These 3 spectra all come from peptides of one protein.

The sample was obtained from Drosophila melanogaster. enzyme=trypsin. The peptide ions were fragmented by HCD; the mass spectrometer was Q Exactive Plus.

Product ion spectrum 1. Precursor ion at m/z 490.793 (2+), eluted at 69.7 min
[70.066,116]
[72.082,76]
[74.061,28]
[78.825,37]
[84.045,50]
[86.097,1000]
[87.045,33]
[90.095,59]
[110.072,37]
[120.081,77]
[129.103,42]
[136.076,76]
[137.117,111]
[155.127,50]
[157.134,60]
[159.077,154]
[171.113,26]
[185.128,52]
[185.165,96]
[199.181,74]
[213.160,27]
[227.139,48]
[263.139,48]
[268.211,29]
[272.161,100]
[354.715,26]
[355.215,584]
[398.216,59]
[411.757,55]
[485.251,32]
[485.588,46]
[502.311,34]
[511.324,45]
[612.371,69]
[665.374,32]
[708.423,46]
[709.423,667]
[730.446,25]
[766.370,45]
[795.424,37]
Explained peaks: y1 +R[Label:13C(6)15N(4)] 185.128 | y4 +NVL 511.324 | y5 +T 612.371 | y6 +P 709.423 | y6^2 355.215 | y7^2 +L 411.757 | b2 +TG 159.077 | b3 +L 272.161 | a1 74.061 | int. GL 171.113 | int. VL-CO 185.165 | int. VL 213.160 | immonium P 70.066 | immonium V 72.082 | immonium L/I 86.097
Candidate sequences:
* TGLPTNVLR[Label:13C(6)15N(4)]	confident, 99%

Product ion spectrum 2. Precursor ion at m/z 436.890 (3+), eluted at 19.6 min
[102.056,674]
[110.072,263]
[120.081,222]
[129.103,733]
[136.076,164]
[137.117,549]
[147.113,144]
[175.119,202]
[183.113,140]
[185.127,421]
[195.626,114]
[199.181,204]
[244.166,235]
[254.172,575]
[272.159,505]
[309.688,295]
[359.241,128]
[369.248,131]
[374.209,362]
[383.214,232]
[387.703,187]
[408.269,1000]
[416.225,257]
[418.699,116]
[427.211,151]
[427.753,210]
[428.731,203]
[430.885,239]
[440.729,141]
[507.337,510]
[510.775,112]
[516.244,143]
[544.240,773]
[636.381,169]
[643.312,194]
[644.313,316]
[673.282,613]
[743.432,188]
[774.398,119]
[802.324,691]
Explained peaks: y1 +R[Label:13C(6)15N(4)] 185.127 | y2 +S 272.159 | y3 +K[Label:13C(6)15N(2)] 408.269 | y4 +V 507.337 | y4^2 254.172 | y5 +E 636.381 | y6^2 +E 383.214 | y7^2 +D 440.729 | b4 544.240 | b5 +E 673.282 | b6 +E 802.324 | y5-H2O^2 309.688 | y6-H2O^2 374.209 | a4 516.244 | prec-H2O^3 430.885 | immonium E 102.056 | immonium F 120.081
Candidate sequences:
* R[Label:13C(6)15N(4)]FDDEEVK[Label:13C(6)15N(2)]SR[Label:13C(6)15N(4)]	confident, 99%

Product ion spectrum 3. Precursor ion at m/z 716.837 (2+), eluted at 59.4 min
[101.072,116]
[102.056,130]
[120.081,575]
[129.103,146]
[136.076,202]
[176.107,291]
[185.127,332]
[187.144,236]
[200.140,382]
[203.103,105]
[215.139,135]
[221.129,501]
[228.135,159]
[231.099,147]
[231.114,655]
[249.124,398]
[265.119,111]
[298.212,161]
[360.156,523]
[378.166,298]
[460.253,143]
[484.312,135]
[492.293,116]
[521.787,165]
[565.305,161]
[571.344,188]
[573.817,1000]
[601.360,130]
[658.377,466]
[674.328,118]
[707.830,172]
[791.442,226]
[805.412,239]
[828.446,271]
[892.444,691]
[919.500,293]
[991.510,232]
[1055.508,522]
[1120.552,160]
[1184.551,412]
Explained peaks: y1 +R[Label:13C(6)15N(4)] 185.127 | y2 +I 298.212 | y4 +SV 484.312 | y5 +S 571.344 | y6 +S 658.377 | y7 +M[Oxidation] 805.412 | y8 +S 892.444 | y9 +Y 1055.508 | y10 +E 1184.551 | b2 +FT 249.124 | b3 +E 378.166 | y8-CH4SO 828.446 | y9-CH4SO 991.510 | y10-CH4SO 1120.552 | b2-H2O 231.114 | b3-H2O 360.156 | a2 221.129 | prec-H2O^2 707.830 | int. TE-CO 203.103 | int. TE 231.099 | immonium E 102.056 | immonium F 120.081 | immonium Y 136.076
Candidate sequences:
* FTEYSM[Oxidation]SSSVIR[Label:13C(6)15N(4)]	confident, 99%

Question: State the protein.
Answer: Protein LTV1 homolog (LTV1, Q7KN79).

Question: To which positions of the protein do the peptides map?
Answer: RFDDEEVKSR (222-231), FTEYSMSSSVIR (232-243), TGLPTNVLR (384-392).

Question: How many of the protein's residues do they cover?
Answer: The sequence coverage is 31 of 493 residues, equal to 6%.